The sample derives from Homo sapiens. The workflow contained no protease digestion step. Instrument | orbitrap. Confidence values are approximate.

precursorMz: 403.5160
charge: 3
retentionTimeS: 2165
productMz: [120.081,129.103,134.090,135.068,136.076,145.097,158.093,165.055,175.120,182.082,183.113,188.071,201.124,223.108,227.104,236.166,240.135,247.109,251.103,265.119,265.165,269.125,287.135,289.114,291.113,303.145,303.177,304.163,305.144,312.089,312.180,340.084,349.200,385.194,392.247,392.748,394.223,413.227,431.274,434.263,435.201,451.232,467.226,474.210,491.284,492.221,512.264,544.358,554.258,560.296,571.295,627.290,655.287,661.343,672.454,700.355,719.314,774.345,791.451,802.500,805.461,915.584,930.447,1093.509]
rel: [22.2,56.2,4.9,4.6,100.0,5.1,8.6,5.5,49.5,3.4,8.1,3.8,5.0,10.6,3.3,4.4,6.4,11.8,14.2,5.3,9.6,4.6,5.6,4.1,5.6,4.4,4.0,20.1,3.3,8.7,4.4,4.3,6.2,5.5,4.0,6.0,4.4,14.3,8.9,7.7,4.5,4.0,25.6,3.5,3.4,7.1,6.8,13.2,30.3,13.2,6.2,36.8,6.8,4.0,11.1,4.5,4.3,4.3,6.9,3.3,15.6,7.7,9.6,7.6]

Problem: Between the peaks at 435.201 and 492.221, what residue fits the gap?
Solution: The spacing comes out at 57.020. That corresponds to glycine (G), residue mass 57.021.

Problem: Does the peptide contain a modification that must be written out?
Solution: No reportable modification.

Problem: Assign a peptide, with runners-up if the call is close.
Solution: DYRGYSYER
Assignment confidence: high, 99%

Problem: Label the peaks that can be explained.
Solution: y_1 (175.12), y_2 (304.16), y_3 (467.23), y_4 (554.26), y_6 (774.35), y_7 (930.45), y_8 (1093.51), b_3 (435.20), b_4 (492.22), b_5 (655.29), y_1-NH3 (158.09), y_2-NH3 (287.14), b_4-H2O (474.21), a_2 (251.10), a_5 (627.29), imm Y (136.08)

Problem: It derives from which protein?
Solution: Chromodomain-helicase-DNA-binding protein 1-like (CHD1L, Q86WJ1), residues 384 to 392.

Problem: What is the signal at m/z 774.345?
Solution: At m/z 774.345 the ion is y_6, which denotes the last 6 residues (GYSYER), charge 1+.

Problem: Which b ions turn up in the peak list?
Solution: b3, b4 and b5.